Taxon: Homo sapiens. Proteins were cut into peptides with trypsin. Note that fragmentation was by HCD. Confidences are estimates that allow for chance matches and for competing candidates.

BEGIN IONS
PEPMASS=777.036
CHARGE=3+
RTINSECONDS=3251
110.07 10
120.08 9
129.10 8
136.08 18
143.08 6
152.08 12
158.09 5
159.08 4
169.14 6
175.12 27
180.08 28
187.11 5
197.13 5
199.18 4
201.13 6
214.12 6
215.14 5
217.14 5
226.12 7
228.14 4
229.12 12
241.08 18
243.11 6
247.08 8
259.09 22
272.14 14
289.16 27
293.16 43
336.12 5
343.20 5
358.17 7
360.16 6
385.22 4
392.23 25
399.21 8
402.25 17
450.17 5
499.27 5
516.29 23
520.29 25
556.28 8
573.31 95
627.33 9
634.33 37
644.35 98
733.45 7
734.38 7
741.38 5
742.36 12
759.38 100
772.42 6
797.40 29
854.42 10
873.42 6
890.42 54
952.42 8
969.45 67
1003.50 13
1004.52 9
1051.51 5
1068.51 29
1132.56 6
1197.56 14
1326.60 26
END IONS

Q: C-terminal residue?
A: R = arginine.

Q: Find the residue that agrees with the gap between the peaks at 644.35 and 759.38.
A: Delta = 115.03; match: aspartate (D) (residue mass 115.03).

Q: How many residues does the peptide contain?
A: A total of 20 residues.

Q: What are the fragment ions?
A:
mz,ion
110.07,immonium H
136.08,immonium Y
152.08,a1
158.09,y1-NH3
175.12,y1
180.08,b1
201.13,int. VE-CO
228.14,int. VQ
229.12,int. VE
241.08,int. EE-H2O
243.11,int. QN
247.08,int. MD
259.09,int. EE
272.14,y2-NH3
289.16,y2
293.16,b2
336.12,int. YGD
360.16,int. LMD
385.22,y3-NH3
392.23,b3
399.21,b6^2+
402.25,y3
516.29,y4
520.29,b4
556.28,y5-NH3
573.31,y5
627.33,y6-NH3
634.33,b5
644.35,y6
742.36,y7-NH3
759.38,y7
797.40,b6
854.42,b7
890.42,y8
952.42,b8-NH3
969.45,b8
1003.50,y9
1068.51,b9
1197.56,b10
1326.60,b11

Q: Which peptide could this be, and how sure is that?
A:
1) [+42.0106]-HLVQNYGDVEELMDAGNINR, 0.99

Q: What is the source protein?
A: Kinesin-like protein KIF16B (KIF16B, Q96L93), residues 190 to 209.

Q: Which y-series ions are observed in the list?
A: y1, y2, y3, y4, y5, y6, y7, y8 and y9.

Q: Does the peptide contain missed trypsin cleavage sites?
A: No missed sites.

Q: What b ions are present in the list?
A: b1, b2, b3, b4, b5, b6, b7, b8, b9, b10 and b11.